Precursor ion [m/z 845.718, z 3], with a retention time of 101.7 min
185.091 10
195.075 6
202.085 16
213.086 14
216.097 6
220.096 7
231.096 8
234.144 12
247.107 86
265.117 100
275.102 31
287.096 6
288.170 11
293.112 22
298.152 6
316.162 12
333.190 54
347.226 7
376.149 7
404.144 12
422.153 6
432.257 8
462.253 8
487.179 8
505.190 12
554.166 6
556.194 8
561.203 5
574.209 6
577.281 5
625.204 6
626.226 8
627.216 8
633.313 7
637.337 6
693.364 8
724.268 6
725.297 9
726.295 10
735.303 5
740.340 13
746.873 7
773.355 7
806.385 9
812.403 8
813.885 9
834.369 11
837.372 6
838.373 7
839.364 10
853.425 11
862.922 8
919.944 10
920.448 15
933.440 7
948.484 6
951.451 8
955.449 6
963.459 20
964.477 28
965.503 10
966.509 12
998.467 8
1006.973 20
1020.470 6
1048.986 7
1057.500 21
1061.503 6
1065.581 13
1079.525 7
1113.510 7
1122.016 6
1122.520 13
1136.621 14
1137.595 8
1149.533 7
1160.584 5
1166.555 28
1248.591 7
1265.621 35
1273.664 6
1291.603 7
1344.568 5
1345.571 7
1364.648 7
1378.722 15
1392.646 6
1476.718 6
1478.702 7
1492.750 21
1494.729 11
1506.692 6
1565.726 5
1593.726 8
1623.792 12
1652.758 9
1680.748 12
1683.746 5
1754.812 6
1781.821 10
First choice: EYETSSNTMNIVSDRDNFVWK
Confidence: 99%
Lower-ranked matches: -
PTMs: none; Intensity explained: 48%; Neutral mass: 2534.132 Da
Peak annotations: 333.190 y_2; 432.257 y_3; 693.364 y_5; 1079.525 y_8; 1166.555 y_9; 1265.621 y_10; 633.313 y_10++; 1492.750 y_12; 746.873 y_12++; 1623.792 y_13; 812.403 y_13++; 862.922 y_14++; 919.944 y_15++; 963.459 y_16++; 1006.973 y_17++; 1057.500 y_18++; 1122.016 y_19++; 293.112 b_2; 422.153 b_3; 316.162 y_2-NH3; 1061.503 y_8-H2O; 1149.533 y_9-NH3; 1248.591 y_10-NH3; 998.467 y_17-NH3++; 1048.986 y_18-NH3++; 1113.510 y_19-NH3++; 275.102 b_2-H2O; 404.144 b_3-H2O; 505.190 b_4-H2O; 265.117 a_2; 213.086 internal ET-H2O; 216.097 internal NT; 231.096 internal ET; 920.448 y_15++ iso1; 1122.520 y_19++ iso1

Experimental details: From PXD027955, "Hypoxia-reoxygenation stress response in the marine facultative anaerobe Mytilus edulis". Source species: Mytilus edulis. Cleaved with trypsin. The experiment used Q Exactive as its mass spectrometer.